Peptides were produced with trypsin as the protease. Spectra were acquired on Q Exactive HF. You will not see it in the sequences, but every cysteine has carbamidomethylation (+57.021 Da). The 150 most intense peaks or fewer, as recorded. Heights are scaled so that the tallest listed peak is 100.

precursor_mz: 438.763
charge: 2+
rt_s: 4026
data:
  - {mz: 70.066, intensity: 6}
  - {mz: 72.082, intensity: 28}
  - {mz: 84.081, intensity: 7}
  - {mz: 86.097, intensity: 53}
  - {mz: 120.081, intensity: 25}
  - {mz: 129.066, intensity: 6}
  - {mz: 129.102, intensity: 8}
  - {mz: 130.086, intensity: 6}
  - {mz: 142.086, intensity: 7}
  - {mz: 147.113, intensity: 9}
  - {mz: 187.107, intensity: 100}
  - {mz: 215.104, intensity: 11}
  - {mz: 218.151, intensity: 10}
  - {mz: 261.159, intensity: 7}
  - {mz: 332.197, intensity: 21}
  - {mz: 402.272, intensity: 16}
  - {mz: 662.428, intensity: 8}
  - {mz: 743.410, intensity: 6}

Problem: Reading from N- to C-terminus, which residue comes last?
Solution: Lysine (K)

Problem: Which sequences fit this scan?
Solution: DVFLAIAK
Estimated probability: 99%

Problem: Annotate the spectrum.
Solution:
72.082 → imm. V
84.081 → imm. K-NH3
86.097 → imm. L/I
120.081 → imm. F
129.102 → y1-H2O
130.086 → y1-NH3
147.113 → y1
187.107 → a2
215.104 → b2
218.151 → y2
261.159 → int(FL)
332.197 → int(FLA)
402.272 → y4
662.428 → y6

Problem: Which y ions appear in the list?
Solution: y1, y2, y4 and y6.

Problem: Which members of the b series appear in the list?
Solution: b2.

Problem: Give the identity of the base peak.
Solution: Assignment for m/z 187.107: a2, i.e. the first 2 residues (DV), charge 1+, minus CO.